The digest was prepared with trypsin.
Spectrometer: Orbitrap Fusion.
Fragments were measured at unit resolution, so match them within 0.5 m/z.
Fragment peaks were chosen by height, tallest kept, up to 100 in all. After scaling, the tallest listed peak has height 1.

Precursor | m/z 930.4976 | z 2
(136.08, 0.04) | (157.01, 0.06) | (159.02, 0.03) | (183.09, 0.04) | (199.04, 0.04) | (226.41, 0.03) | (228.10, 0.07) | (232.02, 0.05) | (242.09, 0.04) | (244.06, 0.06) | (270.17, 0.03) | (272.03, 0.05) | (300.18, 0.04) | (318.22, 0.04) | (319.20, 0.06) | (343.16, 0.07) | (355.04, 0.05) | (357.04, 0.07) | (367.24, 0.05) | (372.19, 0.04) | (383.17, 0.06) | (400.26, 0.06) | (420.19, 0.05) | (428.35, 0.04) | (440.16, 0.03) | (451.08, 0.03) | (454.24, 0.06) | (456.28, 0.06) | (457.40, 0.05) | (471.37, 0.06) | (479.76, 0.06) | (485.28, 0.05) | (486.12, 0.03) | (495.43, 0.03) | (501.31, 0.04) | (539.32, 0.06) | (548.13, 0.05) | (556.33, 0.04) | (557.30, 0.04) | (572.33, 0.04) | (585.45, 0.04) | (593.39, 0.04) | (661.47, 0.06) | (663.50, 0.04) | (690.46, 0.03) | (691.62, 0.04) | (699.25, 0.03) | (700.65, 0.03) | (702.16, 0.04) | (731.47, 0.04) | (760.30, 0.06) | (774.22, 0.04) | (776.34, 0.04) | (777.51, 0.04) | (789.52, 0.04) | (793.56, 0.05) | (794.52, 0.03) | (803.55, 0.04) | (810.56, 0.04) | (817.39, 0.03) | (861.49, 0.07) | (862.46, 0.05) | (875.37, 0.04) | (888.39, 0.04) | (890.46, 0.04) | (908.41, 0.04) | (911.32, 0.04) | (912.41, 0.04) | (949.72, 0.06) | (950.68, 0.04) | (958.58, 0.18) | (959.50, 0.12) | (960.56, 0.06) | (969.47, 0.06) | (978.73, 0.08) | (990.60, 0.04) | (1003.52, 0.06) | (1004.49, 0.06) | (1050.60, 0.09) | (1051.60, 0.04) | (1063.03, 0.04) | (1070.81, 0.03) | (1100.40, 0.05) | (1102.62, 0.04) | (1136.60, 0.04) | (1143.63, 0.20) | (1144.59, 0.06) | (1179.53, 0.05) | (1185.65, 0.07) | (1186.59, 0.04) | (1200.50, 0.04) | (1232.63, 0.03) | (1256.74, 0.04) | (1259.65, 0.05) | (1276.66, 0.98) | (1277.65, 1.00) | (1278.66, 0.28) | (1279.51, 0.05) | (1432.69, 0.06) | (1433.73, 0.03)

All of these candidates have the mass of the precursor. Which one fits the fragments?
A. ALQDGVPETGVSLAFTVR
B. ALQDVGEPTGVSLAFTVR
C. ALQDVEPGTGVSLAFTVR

The answer is A. Matched b and y ions by option: 12 for A, 10 for B and 9 for C.

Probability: 0.99
Ions assigned: 1276.66 (y12); 1050.60 (y10); 400.26 (a4); 1432.69 (y14); 1259.65 (y12-NH3); 485.28 (b5); 556.33 (a6); 428.35 (b4); 1136.60 (b12-H2O); 911.32 (b9); 593.39 (y5); 1051.60 (y10 iso1); 1433.73 (y14 iso1)